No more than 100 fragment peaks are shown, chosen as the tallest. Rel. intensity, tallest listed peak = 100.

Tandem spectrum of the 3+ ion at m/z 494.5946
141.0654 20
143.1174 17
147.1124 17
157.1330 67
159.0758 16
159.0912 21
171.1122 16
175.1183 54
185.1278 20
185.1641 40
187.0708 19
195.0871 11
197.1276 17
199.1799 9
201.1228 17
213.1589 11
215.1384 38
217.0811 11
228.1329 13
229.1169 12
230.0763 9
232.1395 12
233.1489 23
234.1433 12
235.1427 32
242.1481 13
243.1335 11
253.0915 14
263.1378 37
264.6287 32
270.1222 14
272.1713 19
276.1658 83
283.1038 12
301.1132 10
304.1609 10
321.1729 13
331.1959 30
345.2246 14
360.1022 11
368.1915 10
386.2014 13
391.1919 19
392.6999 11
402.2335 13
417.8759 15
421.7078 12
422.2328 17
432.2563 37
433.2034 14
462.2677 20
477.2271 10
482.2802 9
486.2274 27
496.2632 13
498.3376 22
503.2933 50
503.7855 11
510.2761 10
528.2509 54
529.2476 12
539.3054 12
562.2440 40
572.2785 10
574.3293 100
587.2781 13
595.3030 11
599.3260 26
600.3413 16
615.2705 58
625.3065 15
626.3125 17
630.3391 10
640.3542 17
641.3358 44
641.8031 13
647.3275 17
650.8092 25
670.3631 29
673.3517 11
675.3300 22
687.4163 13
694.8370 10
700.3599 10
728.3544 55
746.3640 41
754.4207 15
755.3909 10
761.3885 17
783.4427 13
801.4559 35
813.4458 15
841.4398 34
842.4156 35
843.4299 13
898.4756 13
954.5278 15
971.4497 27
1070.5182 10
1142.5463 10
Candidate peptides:
* VLQAVESDSAHLGR, probability 0.90
Modifications: none | Elemental formula: C62H104N20O22 | Theoretical neutral mass: 1480.7634 Da | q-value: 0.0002 | Source protein: Katanin-interacting protein (KATNIP, O60303) | Location: 437-450 | Residues whose order the peaks leave open: V1-L2, Q3-A4, S7-D8, S9-A10
What each peak is:
- y1, 175.1183
- y2, 232.1395
- y3, 345.2246
- y4, 482.2802
- y8^2, 421.7078
- y9, 971.4497
- y9^2, 486.2274
- y10, 1070.5182
- b2, 213.1589
- b8, 842.4156
- y9-18^2, 477.2271
- a2, 185.1641
Likely also present: RAEEELLLHDTR/3 at m/z 494.59, with y2 276.1658, y3 391.1919, y4 528.2509, b5 615.2705, y5 641.3358, b6 728.3544, y6 754.4207, b7 841.4398, b8 954.5278

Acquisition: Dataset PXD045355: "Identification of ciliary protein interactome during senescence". Derived from Homo sapiens. The protease here was trypsin. Acquired on Q Exactive.